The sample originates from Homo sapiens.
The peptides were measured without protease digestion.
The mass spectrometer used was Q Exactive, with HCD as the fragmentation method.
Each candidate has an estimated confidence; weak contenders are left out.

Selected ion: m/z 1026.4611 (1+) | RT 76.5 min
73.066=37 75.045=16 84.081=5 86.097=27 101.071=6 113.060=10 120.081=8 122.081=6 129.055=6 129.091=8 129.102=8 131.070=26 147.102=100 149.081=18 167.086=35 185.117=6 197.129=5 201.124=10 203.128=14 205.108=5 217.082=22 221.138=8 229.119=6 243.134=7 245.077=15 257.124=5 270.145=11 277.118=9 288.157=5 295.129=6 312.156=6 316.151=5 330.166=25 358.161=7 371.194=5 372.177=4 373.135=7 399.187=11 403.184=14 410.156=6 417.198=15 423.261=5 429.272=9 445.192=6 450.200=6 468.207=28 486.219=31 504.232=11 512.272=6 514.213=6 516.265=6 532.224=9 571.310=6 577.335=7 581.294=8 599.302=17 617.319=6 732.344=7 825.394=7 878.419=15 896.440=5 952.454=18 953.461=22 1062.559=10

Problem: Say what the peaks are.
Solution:
m/z 86.097: L/I immonium
m/z 120.081: F immonium
m/z 217.082: b2
m/z 270.145: internal ISS-H2O
m/z 277.118: y2-H2O
m/z 288.157: internal ISS
m/z 295.129: y2
m/z 316.151: internal SID
m/z 330.166: b3
m/z 358.161: internal IDE
m/z 399.187: b4-H2O
m/z 403.184: internal SSID
m/z 410.156: y3
m/z 417.198: b4
m/z 445.192: internal SIDE
m/z 486.219: b5-H2O
m/z 504.232: b5
m/z 599.302: b6-H2O
m/z 617.319: b6
m/z 732.344: b7

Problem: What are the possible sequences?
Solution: SEISSIDEF
Chance of being right: 0.99

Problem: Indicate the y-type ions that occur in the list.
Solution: y2 and y3.

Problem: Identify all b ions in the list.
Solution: b2, b3, b4, b5, b6 and b7.

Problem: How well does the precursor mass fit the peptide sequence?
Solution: Error -1.5 ppm vs. calculated m/z 1026.4626.

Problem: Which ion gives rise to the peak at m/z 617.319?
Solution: m/z 617.319 is identified as b6, representing the first 6 residues (SEISSI), charge 1+.